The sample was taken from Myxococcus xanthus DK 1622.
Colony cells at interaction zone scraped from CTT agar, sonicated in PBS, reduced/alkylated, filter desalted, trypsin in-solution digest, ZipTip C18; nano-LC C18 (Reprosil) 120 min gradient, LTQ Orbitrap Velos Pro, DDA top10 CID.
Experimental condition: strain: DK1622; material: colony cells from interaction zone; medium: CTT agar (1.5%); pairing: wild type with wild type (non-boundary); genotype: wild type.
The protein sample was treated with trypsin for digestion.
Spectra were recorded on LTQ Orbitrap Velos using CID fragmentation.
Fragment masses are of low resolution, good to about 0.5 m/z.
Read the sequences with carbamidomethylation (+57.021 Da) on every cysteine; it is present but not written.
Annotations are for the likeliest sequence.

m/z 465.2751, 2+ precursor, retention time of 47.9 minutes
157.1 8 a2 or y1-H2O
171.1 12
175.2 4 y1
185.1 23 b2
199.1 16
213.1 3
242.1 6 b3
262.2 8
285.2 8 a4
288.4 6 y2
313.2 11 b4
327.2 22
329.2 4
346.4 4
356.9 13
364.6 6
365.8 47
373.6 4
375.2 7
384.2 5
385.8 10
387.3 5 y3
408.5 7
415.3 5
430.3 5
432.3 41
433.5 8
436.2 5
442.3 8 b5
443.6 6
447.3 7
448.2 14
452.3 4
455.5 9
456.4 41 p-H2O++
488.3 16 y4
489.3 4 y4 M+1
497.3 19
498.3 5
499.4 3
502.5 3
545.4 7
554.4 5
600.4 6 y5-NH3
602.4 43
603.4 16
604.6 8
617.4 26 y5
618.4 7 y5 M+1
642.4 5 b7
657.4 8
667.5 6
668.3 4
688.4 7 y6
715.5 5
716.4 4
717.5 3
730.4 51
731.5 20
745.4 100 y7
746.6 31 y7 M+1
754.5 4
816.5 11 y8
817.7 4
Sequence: LAGAETVIR
Est. probability: 0.99
PTMs: none | Monoisotopic mass: 928.5342 Da | Bonds covered: 8 of 8 | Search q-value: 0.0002 | Taxon: Myxococcus xanthus | Observed mass: 928.536 Da